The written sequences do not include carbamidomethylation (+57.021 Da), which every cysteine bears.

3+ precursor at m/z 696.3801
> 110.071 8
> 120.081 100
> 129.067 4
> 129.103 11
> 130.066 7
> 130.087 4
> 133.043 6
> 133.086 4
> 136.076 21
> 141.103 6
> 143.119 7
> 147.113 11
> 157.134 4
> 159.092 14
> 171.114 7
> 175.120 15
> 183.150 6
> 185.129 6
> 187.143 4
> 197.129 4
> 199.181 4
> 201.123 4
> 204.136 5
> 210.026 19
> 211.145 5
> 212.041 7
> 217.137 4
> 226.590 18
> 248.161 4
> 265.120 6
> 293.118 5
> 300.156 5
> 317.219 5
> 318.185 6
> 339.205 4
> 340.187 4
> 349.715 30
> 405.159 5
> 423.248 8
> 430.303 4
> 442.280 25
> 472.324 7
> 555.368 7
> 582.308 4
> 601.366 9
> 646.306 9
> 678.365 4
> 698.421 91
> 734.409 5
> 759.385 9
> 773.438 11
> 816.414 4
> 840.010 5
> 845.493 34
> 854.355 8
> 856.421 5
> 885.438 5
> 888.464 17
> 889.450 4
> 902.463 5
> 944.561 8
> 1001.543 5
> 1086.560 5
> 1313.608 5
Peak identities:
y4	442.280
Imm-Y	136.076
y8	888.464
y1	175.120
y7	773.438
y5	555.368
a2	265.120
b8	902.463
y9	1001.543
b8-NH3	885.438
b2	293.118
Best match: YEPLQTGLIAIDSMIPIGR [90%]
Molecular formula: C94H155N23O28S
Explained intensity: 17%
Protein match: ATP synthase subunit alpha, chloroplastic (atpA, P56757)
Residues: 144-162
Neutral mass: 2086.118 Da
Peptide ends: one end was not made by the enzyme

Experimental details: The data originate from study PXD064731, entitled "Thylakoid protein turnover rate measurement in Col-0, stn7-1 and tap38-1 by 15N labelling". The sample derives from Arabidopsis thaliana. The sample: strain: Col-0; genotype: wild type; treatment: 15N metabolic labelling. Digested with trypsin. Peptides were fragmented with HCD and the spectra were recorded on Orbitrap Exploris 240.